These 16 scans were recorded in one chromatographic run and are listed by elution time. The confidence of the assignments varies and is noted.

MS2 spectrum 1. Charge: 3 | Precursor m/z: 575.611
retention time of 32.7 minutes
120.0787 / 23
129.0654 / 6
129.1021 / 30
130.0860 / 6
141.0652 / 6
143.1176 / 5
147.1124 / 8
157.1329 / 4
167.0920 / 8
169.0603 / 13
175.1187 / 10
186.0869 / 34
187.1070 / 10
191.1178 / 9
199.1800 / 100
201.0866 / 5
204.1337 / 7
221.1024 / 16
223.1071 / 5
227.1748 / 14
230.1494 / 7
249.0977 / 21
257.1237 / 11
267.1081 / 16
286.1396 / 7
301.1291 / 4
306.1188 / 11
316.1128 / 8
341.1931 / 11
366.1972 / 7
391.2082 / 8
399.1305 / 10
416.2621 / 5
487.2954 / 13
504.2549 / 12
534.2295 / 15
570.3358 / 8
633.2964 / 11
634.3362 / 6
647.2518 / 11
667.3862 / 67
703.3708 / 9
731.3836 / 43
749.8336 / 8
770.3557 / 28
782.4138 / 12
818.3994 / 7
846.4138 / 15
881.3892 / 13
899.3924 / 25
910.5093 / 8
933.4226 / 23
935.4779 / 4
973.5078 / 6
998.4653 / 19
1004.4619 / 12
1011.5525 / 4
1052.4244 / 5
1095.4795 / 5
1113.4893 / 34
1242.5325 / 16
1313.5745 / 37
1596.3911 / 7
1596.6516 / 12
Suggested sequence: LIGQAEDVEHEYH[Carbamidomethyl]K
Reliability: 75%
Fragment assignments: 199.1800 a(2)+ | 1313.5745 y(10)+ | 1113.4893 y(8)+ | 129.1021 y(1)-H2O+ | 770.3557 y(5)+ | 899.3924 y(6)+ | 998.4653 y(7)+ | 1242.5325 y(9)+ | 227.1748 b(2)+ | 881.3892 y(6)-H2O+ | 504.2549 y(3)+ | 341.1931 y(2)+ | 633.2964 y(4)+ | 257.1237 int(GQA) | 749.8336 y(12)++ | 147.1124 y(1)+ | 316.1128 int(AED) | 130.0860 y(1)-NH3+ | 1095.4795 y(8)-H2O+

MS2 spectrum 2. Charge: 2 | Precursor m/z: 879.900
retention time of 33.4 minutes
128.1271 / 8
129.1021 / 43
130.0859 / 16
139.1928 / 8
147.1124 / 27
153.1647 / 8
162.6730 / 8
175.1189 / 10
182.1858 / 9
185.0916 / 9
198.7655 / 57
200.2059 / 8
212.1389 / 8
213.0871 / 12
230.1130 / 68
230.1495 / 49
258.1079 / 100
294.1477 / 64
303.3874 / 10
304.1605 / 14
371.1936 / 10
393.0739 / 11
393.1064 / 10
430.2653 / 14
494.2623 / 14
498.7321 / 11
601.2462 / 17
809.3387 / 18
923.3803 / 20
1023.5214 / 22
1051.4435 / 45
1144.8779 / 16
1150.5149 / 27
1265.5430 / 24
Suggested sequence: [Carbamidomethyl]-AELDDAHNQVDSIM[Oxidation]K
Reliability: 70%
Fragment assignments: 258.1079 b(2)+ | 230.1130 a(2)+ | 294.1477 y(2)+ | 230.1495 y(2)-CH4SO+ | 1051.4435 b(9)+ | 129.1021 y(1)-H2O+ | 147.1124 y(1)+ | 1150.5149 b(10)+ | 1265.5430 b(11)+ | 1023.5214 y(9)-CH4SO+ | 923.3803 b(8)+ | 809.3387 b(7)+ | 601.2462 b(5)+ | 130.0859 y(1)-NH3+ | 430.2653 y(4)-CH4SO+ | 494.2623 y(4)+ | 371.1936 b(3)+

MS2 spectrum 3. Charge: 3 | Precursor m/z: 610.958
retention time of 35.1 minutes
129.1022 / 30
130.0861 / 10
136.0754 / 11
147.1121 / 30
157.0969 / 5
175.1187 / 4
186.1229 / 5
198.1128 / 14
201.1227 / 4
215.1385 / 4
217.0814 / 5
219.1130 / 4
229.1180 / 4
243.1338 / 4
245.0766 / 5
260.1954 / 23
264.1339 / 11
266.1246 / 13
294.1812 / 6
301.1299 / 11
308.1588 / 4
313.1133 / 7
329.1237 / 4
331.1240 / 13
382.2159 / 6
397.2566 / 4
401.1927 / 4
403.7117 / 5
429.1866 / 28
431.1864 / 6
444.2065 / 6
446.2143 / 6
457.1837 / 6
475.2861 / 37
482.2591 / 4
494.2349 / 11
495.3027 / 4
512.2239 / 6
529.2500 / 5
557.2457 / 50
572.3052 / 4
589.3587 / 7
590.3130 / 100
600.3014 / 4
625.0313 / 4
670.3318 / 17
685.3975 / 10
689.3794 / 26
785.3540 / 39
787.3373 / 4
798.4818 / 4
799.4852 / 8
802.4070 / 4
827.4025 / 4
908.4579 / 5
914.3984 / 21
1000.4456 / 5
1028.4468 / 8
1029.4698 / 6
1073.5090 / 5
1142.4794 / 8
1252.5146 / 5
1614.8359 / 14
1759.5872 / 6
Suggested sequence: [Carbamidomethyl]-AYHQLDENNVDSQLK
Reliability: 65%
Runners-up: AYH[Carbamidomethyl]QLDENNVDSQLK [5%]
Too few site-determining ions to place the modification firmly.
Fragment assignments for the leading candidate: 590.3130 y(5)+ | 557.2457 b(4)+ | 785.3540 b(6)+ | 475.2861 y(4)+ | 147.1121 y(1)+ | 129.1022 y(1)-H2O+ | 429.1866 b(3)+ | 689.3794 y(6)+ | 260.1954 y(2)+ | 914.3984 b(7)+ | 670.3318 b(5)+ | 331.1240 int(DSQ) | 266.1246 int(HQ) | 136.0754 immonium Y | 264.1339 a(2)+ | 301.1299 int(YH) | 494.2349 int(HQLD) | 130.0861 y(1)-NH3+ | 1028.4468 b(8)+ | 1142.4794 b(9)+ | 313.1133 int(DSQ-H2O) | 444.2065 int(DSQL) | 1000.4456 a(8)+ | 529.2500 a(4)+ | 217.0814 int(DE-CO) | 245.0766 int(DE) | 201.1227 int(LD-CO) | 229.1180 int(LD) | 572.3052 y(5)-H2O+ | 401.1927 a(3)+

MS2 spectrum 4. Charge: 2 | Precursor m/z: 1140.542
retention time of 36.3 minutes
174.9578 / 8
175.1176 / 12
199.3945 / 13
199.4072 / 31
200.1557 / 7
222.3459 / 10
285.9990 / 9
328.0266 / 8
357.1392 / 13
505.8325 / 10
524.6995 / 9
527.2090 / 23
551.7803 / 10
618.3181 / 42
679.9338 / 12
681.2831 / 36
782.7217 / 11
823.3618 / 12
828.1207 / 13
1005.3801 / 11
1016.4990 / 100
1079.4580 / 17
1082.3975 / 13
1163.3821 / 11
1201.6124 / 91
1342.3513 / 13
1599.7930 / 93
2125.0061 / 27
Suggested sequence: GPP[Oxidation]GPSGDP[Oxidation]GIDGKP[Oxidation]GLDGESGLR
Reliability: 35%
Fragment assignments: 1016.4990 y(10)+ | 1599.7930 y(16)+ | 1201.6124 y(12)+ | 618.3181 y(6)+ | 681.2831 b(8)+ | 527.2090 int(P[Oxidation]GPSGD) | 1079.4580 b(12)+ | 357.1392 int(PSGD) | 175.1176 y(1)+ | 823.3618 b(18)-NH3++

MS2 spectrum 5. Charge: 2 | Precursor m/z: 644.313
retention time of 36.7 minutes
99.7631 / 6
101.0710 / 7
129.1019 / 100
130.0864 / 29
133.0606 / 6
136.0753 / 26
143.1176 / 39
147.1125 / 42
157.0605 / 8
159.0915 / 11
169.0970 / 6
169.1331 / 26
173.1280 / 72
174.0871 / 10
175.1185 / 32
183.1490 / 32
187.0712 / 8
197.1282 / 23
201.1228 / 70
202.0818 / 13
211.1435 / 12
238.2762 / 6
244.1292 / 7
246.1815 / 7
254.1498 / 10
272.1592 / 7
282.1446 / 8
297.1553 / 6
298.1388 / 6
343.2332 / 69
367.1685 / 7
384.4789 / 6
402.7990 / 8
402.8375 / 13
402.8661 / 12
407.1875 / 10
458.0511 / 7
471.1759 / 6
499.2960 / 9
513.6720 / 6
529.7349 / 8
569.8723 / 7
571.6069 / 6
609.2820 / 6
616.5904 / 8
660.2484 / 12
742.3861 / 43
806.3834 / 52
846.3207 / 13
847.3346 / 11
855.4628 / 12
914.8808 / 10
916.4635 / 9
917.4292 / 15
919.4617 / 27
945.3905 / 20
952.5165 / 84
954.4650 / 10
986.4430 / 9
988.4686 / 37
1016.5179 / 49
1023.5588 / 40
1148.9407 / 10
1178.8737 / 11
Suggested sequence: KDEN[Deamidated]GDWVPVK
Reliability: 90%
Fragment assignments: 129.1019 y(1)-H2O+ | 343.2332 y(3)+ | 147.1125 y(1)+ | 130.0864 y(1)-NH3+ | 945.3905 b(8)+ | 846.3207 b(7)+ | 660.2484 b(6)+ | 159.0915 immonium W | 246.1815 y(2)+ | 244.1292 b(2)+ | 471.1759 b(4)-NH3+

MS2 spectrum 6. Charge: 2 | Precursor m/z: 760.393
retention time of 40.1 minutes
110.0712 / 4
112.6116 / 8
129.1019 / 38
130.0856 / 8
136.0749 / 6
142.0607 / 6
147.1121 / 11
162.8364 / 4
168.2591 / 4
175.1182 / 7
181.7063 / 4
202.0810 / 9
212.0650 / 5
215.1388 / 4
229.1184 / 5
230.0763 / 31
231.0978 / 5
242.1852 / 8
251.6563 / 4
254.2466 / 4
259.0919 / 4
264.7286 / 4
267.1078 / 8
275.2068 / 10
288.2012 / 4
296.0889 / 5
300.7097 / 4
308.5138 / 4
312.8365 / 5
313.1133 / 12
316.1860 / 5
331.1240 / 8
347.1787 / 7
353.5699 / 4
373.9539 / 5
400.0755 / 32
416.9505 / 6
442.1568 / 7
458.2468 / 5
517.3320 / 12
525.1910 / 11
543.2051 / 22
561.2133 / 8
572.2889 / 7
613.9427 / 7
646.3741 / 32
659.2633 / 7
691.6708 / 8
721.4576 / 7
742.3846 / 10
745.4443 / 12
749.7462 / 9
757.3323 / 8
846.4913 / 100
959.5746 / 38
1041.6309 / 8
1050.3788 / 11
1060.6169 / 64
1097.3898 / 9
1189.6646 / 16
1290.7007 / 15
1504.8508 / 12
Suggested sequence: [Carbamidomethyl]-DGTETITVEELKK
Reliability: 70%
Fragment assignments: 846.4913 y(7)+ | 1060.6169 y(9)+ | 129.1019 y(1)-H2O+ | 959.5746 y(8)+ | 646.3741 y(5)+ | 230.0763 b(2)+ | 543.2051 b(5)-H2O+ | 1189.6646 y(10)+ | 1290.7007 y(11)+ | 313.1133 b(3)-H2O+ | 517.3320 y(4)+ | 745.4443 y(6)+ | 147.1121 y(1)+ | 275.2068 y(2)+ | 202.0810 a(2)+ | 331.1240 b(3)+ | 561.2133 b(5)+ | 242.1852 int(LK) | 130.0856 y(1)-NH3+ | 757.3323 b(7)-H2O+ | 442.1568 b(4)-H2O+ | 212.0650 b(2)-H2O+ | 229.1184 int(VE) | 231.0978 int(TE) | 316.1860 int(TIT) | 215.1388 int(TI) | 259.0919 int(EE)

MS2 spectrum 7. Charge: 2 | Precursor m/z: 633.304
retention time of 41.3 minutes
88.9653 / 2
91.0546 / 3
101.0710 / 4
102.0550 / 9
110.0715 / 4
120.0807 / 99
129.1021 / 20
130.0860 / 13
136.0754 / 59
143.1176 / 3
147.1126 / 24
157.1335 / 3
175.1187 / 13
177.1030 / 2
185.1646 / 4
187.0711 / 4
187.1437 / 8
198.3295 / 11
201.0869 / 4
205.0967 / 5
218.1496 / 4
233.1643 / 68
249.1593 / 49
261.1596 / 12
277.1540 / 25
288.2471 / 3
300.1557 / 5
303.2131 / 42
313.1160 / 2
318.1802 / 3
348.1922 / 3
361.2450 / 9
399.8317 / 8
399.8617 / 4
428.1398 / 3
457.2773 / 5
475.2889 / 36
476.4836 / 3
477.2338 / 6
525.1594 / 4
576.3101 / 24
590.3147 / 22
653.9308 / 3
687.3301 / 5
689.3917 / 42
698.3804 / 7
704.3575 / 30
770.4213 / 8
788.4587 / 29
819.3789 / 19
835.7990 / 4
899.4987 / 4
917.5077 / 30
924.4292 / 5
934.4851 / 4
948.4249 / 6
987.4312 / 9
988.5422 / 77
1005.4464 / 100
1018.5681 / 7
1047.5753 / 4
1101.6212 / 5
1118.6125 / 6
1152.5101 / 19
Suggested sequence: IFGEDNN[Deamidated]NTIK
Reliability: 95%
Fragment assignments: 1005.4464 y(9)+ | 120.0807 immonium F | 233.1643 a(2)+ | 475.2889 y(4)+ | 704.3575 y(6)+ | 147.1126 y(1)+ | 590.3147 y(5)+ | 129.1021 y(1)-H2O+ | 819.3789 y(7)+ | 1152.5101 y(10)+ | 130.0860 y(1)-NH3+ | 261.1596 b(2)+ | 361.2450 y(3)+ | 987.4312 y(9)-H2O+ | 102.0550 immonium E | 948.4249 y(8)+ | 457.2773 y(4)-H2O+ | 205.0967 int(FG) | 687.3301 y(6)-NH3+ | 187.0711 int(GE) | 318.1802 b(3)+ | 177.1030 int(FG-CO)

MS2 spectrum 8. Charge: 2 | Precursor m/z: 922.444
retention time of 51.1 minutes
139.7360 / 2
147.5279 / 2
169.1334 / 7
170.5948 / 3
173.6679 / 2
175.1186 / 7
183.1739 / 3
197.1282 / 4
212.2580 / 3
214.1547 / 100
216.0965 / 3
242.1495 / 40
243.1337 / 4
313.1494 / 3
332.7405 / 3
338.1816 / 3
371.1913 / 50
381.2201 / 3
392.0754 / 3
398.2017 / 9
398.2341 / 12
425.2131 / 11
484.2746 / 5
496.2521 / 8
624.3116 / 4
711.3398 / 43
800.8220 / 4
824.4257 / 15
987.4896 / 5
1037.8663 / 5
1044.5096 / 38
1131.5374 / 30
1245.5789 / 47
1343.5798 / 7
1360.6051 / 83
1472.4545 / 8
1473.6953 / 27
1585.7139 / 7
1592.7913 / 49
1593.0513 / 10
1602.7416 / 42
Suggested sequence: [Carbamidomethyl]-AIEIDNSGYISQASYR
Reliability: 65%
Fragment assignments: 214.1547 a(2)+ | 1360.6051 y(12)+ | 371.1913 b(3)+ | 1245.5789 y(11)+ | 711.3398 y(6)+ | 1602.7416 y(14)+ | 242.1495 b(2)+ | 1044.5096 y(9)+ | 1131.5374 y(10)+ | 1473.6953 y(13)+ | 824.4257 y(7)+ | 425.2131 y(3)+ | 496.2521 y(4)+ | 175.1186 y(1)+ | 1585.7139 y(14)-NH3+ | 1343.5798 y(12)-NH3+ | 987.4896 y(8)+ | 484.2746 b(4)+ | 624.3116 y(5)+ | 243.1337 int(IE) | 216.0965 int(SQ) | 338.1816 y(2)+

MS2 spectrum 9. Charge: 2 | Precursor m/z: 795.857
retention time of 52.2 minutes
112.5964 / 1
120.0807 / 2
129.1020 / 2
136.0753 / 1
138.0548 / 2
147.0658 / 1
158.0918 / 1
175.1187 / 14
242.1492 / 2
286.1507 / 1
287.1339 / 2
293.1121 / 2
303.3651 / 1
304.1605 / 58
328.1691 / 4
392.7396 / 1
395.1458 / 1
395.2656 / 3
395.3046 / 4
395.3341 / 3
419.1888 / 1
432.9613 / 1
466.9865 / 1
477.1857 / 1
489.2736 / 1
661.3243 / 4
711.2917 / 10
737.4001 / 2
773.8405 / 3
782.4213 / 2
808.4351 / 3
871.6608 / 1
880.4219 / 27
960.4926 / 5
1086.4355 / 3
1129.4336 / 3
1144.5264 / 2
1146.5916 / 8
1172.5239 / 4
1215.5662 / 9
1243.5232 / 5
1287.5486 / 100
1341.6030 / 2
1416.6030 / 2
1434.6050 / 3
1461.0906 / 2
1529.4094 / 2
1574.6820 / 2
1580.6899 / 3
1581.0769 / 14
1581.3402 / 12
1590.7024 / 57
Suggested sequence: unidentified

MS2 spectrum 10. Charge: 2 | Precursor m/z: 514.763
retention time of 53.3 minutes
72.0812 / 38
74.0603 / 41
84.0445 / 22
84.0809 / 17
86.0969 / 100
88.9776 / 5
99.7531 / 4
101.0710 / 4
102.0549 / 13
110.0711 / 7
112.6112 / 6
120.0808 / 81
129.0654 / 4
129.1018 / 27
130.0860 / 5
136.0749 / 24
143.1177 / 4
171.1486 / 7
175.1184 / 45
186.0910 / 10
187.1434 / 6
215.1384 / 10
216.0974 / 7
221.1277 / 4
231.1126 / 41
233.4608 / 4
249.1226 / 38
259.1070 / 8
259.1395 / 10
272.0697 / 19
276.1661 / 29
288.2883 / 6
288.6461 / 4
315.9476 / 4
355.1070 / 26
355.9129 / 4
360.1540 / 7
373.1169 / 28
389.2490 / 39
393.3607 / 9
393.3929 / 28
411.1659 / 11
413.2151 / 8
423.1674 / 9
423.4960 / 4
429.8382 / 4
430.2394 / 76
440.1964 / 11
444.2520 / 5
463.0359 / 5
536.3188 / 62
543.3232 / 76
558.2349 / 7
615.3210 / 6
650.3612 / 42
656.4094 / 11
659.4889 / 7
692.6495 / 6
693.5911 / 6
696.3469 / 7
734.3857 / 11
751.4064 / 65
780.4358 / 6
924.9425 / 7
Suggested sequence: C[Carbamidomethyl]Q[Ammonia-loss]TILPGTR
Reliability: 75%
Fragment assignments: 86.0969 immonium L/I | 430.2394 y(4)+ | 543.3232 y(5)+ | 175.1184 y(1)+ | 74.0603 immonium T | 276.1661 y(2)+ | 373.1169 b(3)+ | 355.1070 b(3)-H2O+ | 272.0697 b(2)+ | 656.4094 y(6)+ | 259.1395 y(2)-NH3+ | 413.2151 y(4)-NH3+

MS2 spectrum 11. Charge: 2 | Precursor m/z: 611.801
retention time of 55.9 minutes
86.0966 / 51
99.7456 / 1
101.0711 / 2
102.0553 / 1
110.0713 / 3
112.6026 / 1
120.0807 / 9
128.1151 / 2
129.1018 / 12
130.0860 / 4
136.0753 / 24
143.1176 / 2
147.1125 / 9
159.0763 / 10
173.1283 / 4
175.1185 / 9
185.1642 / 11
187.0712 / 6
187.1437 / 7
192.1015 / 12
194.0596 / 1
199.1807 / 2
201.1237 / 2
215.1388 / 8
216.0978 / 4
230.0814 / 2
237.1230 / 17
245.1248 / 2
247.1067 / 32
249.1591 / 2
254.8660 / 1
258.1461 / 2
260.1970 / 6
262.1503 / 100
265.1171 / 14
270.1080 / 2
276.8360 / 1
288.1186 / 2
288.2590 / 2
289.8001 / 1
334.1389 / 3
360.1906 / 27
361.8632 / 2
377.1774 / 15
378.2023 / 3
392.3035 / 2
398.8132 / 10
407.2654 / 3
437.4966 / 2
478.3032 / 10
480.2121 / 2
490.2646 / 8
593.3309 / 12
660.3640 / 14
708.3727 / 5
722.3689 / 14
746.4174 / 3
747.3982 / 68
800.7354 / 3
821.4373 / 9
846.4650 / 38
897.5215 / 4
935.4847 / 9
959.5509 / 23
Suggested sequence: DATNVEN[Deamidated]AFLK
Reliability: 99%
Fragment assignments: 86.0966 immonium L/I | 722.3689 y(6)+ | 593.3309 y(5)+ | 129.1018 y(1)-H2O+ | 478.3032 y(4)+ | 159.0763 a(2)+ | 935.4847 y(8)+ | 147.1125 y(1)+ | 821.4373 y(7)+ | 120.0807 immonium F | 187.0712 b(2)+ | 260.1970 y(2)+ | 130.0860 y(1)-NH3+ | 334.1389 int(N[Deamidated]AF) | 407.2654 y(3)+ | 270.1080 b(3)-H2O+ | 288.1186 b(3)+ | 102.0553 immonium E

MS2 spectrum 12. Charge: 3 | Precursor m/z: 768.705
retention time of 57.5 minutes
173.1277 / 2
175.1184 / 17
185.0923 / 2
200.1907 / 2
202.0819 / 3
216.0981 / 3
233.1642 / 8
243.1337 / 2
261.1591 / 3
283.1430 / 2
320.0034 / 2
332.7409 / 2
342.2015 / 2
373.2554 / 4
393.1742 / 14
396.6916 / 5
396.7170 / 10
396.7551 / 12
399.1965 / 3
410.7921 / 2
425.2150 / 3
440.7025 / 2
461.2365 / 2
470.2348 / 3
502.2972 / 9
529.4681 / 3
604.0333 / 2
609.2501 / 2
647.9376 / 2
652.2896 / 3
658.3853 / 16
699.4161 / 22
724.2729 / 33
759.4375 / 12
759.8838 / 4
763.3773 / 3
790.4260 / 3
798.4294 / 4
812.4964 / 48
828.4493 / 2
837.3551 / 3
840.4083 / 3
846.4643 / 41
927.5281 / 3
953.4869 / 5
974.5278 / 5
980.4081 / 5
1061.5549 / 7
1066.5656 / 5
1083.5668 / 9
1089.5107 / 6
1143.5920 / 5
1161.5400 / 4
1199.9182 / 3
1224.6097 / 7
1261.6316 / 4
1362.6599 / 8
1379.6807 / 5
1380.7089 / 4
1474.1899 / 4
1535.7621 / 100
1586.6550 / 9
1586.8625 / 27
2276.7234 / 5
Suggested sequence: FLDSC[Carbamidomethyl]GGSVGVYSQSTGVEVVR selected as M+1
Reliability: 99%
Fragment assignments: 846.4643 y(8)+ | 175.1184 y(1)+ | 658.3853 y(6)+ | 759.4375 y(7)+ | 502.2972 y(4)+ | 233.1642 a(2)+ | 1061.5549 y(10)+ | 1224.6097 y(11)+ | 974.5278 y(9)+ | 980.4081 b(10)+ | 1380.7089 y(13)+ | 373.2554 y(3)+ | 202.0819 int(GGS) | 261.1591 b(2)+ | 828.4493 y(8)-H2O+

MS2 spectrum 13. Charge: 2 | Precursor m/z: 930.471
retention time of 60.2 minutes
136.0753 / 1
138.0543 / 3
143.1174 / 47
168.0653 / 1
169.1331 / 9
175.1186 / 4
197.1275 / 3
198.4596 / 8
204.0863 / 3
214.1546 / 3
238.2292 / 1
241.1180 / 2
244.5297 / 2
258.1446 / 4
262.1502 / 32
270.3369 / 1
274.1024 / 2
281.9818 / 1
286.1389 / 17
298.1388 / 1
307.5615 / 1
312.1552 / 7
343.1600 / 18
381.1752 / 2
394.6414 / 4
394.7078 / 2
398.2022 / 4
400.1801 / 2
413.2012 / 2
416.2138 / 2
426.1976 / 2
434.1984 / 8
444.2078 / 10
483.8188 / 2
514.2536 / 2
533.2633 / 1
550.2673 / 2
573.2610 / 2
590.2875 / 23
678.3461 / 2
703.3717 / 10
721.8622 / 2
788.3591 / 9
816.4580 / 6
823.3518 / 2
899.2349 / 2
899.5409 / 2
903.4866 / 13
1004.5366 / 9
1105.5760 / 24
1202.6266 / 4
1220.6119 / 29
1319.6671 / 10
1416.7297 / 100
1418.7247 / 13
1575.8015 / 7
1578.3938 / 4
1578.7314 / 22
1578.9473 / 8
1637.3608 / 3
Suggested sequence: [Carbamidomethyl]-LDGTPVDTTSLIGVGDSR
Reliability: 70%
Fragment assignments: 1416.7297 y(14)+ | 143.1174 a(1)+ | 262.1502 y(2)+ | 1220.6119 y(12)+ | 1105.5760 y(11)+ | 590.2875 y(6)+ | 343.1600 b(3)+ | 286.1389 b(2)+ | 903.4866 y(9)+ | 1319.6671 y(13)+ | 703.3717 y(7)+ | 444.2078 b(4)+ | 1004.5366 y(10)+ | 169.1331 int(PV-CO) | 434.1984 y(4)+ | 312.1552 int(PVD) | 816.4580 y(8)+ | 258.1446 a(2)+ | 175.1186 y(1)+ | 197.1275 int(PV) | 426.1976 b(4)-H2O+ | 416.2138 a(4)+ | 573.2610 y(6)-NH3+ | 274.1024 int(DGT) | 413.2012 int(TPVD) | 533.2633 y(5)+

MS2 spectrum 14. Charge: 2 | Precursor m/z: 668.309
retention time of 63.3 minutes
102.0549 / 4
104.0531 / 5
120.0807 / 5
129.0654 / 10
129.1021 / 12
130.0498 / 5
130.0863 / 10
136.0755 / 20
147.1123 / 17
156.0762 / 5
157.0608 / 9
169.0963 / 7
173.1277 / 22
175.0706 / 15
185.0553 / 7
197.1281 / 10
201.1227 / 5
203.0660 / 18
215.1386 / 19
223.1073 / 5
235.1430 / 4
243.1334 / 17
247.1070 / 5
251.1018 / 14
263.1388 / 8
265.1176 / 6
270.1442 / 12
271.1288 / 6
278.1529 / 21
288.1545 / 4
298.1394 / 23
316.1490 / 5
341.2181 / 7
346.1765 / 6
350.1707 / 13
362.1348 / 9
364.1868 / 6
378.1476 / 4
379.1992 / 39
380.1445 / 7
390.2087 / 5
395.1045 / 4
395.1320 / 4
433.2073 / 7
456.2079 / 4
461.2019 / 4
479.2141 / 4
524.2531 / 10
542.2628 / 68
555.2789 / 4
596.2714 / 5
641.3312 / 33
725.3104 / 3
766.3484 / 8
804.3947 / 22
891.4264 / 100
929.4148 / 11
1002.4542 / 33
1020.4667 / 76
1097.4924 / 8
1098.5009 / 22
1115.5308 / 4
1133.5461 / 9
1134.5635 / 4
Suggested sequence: N[Deamidated]SLESYVYTMK
Reliability: 98%
Fragment assignments: 891.4264 y(7)+ | 1020.4667 y(8)+ | 542.2628 y(4)+ | 379.1992 y(3)+ | 641.3312 y(5)+ | 1002.4542 y(8)-H2O+ | 298.1394 b(3)-H2O+ | 173.1277 int(SL-CO) | 804.3947 y(6)+ | 278.1529 y(2)+ | 136.0755 immonium Y | 215.1386 int(LE-CO) | 203.0660 b(2)+ | 243.1334 int(LE) | 147.1123 y(1)+ | 175.0706 a(2)+ | 251.1018 int(SY) | 350.1707 int(SYV) | 129.1021 y(1)-H2O+ | 524.2531 y(4)-H2O+ | 130.0863 y(1)-NH3+ | 1133.5461 y(9)+ | 362.1348 int(ESY-H2O) | 263.1388 int(YV) | 380.1445 int(ESY) | 185.0553 b(2)-H2O+ | 346.1765 int(VYT-H2O) | 265.1176 int(YT) | 364.1868 int(VYT) | 247.1070 int(YT-H2O) | 201.1227 int(SL) | 316.1490 b(3)+ | 223.1073 int(SY-CO) | 104.0531 immonium M | 479.2141 int(ESYV) | 1115.5308 y(9)-H2O+ | 235.1430 int(YV-CO) | 102.0549 immonium E | 288.1545 a(3)+

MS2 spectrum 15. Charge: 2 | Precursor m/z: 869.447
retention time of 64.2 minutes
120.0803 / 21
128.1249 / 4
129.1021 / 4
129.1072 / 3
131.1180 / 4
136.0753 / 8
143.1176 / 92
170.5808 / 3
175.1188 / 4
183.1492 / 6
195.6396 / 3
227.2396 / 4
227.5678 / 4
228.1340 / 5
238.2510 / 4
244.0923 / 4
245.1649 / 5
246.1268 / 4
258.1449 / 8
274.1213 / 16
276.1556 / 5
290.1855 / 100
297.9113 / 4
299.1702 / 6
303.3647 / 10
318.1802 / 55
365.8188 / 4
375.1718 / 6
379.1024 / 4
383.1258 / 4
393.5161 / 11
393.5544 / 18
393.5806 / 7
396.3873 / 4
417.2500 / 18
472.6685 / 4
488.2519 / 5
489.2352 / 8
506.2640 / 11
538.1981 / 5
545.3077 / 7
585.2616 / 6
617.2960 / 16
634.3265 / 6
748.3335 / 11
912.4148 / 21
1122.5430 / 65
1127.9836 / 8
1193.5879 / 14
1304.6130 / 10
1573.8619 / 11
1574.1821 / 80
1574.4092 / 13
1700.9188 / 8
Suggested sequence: [Carbamidomethyl]-IFVQAPIYDQMVEK
Reliability: 75%
Fragment assignments: 290.1855 a(2)+ | 143.1176 a(1)+ | 1122.5430 y(9)+ | 318.1802 b(2)+ | 912.4148 y(7)+ | 120.0803 immonium F | 417.2500 b(3)+ | 617.2960 y(5)-NH3+ | 1193.5879 y(10)+ | 748.3335 int(PIYDQM) | 506.2640 y(4)+ | 1304.6130 y(11)-NH3+ | 136.0753 immonium Y | 258.1449 y(2)-H2O+ | 489.2352 y(4)-NH3+ | 545.3077 b(4)+ | 634.3265 y(5)+ | 299.1702 int(VQA) | 538.1981 int(YDQM) | 488.2519 y(4)-H2O+ | 228.1340 int(VQ) | 276.1556 y(2)+ | 129.1021 y(1)-H2O+ | 244.0923 int(DQ)

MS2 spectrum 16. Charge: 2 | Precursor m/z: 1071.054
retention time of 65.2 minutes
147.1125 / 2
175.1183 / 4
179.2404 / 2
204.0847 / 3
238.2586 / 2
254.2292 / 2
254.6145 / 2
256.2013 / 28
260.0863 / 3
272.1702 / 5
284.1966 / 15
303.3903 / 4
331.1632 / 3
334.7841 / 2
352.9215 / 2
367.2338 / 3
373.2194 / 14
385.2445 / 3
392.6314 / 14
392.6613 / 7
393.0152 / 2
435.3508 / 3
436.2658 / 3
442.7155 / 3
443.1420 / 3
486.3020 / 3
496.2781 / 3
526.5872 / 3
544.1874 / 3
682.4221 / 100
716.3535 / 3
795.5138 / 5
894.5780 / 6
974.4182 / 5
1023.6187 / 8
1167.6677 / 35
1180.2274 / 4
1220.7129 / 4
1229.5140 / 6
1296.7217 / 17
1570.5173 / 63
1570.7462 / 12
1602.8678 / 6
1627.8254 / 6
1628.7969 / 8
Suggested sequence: [Carbamidomethyl]-LLTESDEEGSEVIPVITPR
Reliability: 70%
Fragment assignments: 682.4221 y(6)+ | 1167.6677 y(11)+ | 256.2013 a(2)+ | 1296.7217 y(12)+ | 284.1966 b(2)+ | 373.2194 y(3)+ | 1023.6187 y(9)+ | 1627.8254 y(15)+ | 894.5780 y(8)+ | 1229.5140 b(11)-H2O+ | 974.4182 b(8)+ | 272.1702 y(2)+ | 795.5138 y(7)+ | 175.1183 y(1)+ | 716.3535 b(6)+ | 486.3020 y(4)+ | 385.2445 b(3)+ | 367.2338 b(3)-H2O+ | 496.2781 b(4)-H2O+

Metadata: The biological source of the sample is Schistosoma mansoni. Sample conditions: material: esophageal fragment of adult worm; time: adult, 45 days after mouse infection. Proteins were cut into peptides with trypsin. For these measurements the instrument was Q Exactive HF.